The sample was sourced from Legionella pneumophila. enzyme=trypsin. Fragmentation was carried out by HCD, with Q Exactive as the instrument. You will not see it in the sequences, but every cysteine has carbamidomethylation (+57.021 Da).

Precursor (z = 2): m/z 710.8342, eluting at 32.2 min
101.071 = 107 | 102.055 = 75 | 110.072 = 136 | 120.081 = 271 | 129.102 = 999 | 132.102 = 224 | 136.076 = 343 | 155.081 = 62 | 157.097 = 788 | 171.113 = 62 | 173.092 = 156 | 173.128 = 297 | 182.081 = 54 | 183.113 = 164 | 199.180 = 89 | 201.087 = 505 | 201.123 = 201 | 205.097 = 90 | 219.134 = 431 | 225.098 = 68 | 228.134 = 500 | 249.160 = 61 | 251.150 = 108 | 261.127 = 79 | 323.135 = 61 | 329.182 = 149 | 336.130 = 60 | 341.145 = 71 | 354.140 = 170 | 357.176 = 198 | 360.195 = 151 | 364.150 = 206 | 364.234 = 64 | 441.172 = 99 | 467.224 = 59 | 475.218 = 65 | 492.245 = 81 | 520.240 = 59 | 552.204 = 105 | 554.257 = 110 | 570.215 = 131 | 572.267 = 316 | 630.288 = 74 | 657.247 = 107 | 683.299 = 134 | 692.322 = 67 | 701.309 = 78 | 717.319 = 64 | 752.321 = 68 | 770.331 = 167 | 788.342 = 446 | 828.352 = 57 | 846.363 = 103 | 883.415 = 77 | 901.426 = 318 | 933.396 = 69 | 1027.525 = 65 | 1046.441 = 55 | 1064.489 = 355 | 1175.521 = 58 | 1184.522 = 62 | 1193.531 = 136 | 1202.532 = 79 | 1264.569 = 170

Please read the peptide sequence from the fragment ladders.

Precursor at m/z 710.8342 and 2+, hence neutral mass 1419.654 Da.

With water plus a proton (19.018) as the starting point, the y ladder from the C-terminus reads:
y1 132.102: +113.084 = L/I
y2 219.134: +87.032 = S
y ion 572.267: +353.133 = unidentified residues
y ion 701.309: +129.042 = E
y ion 788.342: +87.033 = S
y ion 901.426: +113.084 = L/I
y ion 1064.489: +163.063 = Y
y ion 1193.531: +129.042 = E
y ion 1264.569: +71.038 = A
Last y -> MH+ (whole peptide): 156.09 = perhaps R, or G + V (order unknown)

The b ions, taken from the N-terminus, build up from a proton (1.007):
b ion 157.097: +156.090 = perhaps R, or G + V (order unknown)
b ion 228.134: +71.037 = A
b ion 357.176: +129.042 = E
b ion 520.240: +163.064 = Y
b ion 1202.532: +682.292 = unidentified residues
From the final b ion to the full peptide (MH+, water subtracted): 200.12 = perhaps L/I + S, or T + V (order unknown)

These singly charged ions give only part of the sequence: <gap 156.090>AEYLSE<gap 353.133>SL. I and L are not distinguished.

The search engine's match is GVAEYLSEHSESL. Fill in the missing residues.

156.090: GV, 156.090 by calculation
353.133: HSE, 353.134 by calculation
The peptide's calculated mass is 1419.652 Da.

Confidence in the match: 0.99
Matched peaks: 102.055 is imm(E), 110.072 is imm(H), 129.102 is a2, 132.102 is y1, 136.076 is imm(Y), 157.097 is b2, 171.113 is int. VA, 173.092 is int. AE-CO, 201.087 is int. AE, 201.123 is y2-H2O, 219.134 is y2, 225.098 is int. HS, 228.134 is b3, 329.182 is a4, 336.130 is int. SEH-H2O, 354.140 is int. SEH, 357.176 is b4, 364.150 is int. AEY, 441.172 is int. SEHS, 467.224 is int. LSEH, 492.245 is a5, 520.240 is b5, 554.257 is y5-H2O, 572.267 is y5, 683.299 is y6-H2O, 701.309 is y6, 770.331 is y7-H2O, 788.342 is y7, 883.415 is y8-H2O, 901.426 is y8, 1064.489 is y9, 1175.521 is y10-H2O, 1184.522 is b11-H2O, 1193.531 is y10, 1202.532 is b11, 1264.569 is y11